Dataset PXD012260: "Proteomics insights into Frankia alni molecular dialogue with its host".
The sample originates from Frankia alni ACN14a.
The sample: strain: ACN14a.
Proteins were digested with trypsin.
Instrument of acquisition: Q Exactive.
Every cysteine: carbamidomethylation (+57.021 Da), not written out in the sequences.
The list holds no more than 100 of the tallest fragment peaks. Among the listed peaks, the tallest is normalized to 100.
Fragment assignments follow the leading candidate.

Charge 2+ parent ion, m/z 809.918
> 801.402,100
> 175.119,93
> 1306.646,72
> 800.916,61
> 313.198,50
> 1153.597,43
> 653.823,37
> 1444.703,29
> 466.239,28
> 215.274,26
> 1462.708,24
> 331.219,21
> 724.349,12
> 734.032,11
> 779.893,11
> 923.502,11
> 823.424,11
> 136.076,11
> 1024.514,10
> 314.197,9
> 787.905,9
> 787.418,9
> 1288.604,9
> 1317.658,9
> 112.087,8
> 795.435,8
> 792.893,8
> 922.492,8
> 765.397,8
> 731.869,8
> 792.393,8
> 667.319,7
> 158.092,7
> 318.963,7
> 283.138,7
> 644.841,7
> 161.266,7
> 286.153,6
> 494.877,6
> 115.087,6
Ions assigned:
175.119  y(1)+ +R
466.239  y(3)+ +YQ
1024.514  y(8)+
1306.646  y(11)+ +PGQ
653.823  y(11)++
731.869  y(12)++ +R
313.198  b(3)+ +VGR
795.435  b(8)+
923.502  b(9)+ +Q
1153.597  b(11)+ +TE
1444.703  b(13)+ +YQ
158.092  y(1)-NH3+
286.153  y(2)-NH3+
1288.604  y(11)-H2O+
800.916  precursor-H2O++
801.402  precursor-NH3++
283.138  internal PGQ
112.087  immonium R-NH3
136.076  immonium Y
Putative peptide: VGRPGQSLQTEYQR (almost certain)
Formula: C68H111N23O23 | Calculated monoisotopic mass: 1617.8223 Da | Explained intensity: 73% | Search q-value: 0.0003 | Protein match: NERD domain-containing protein (FRAAL6637, Q0RBC6) | Species: Frankia alni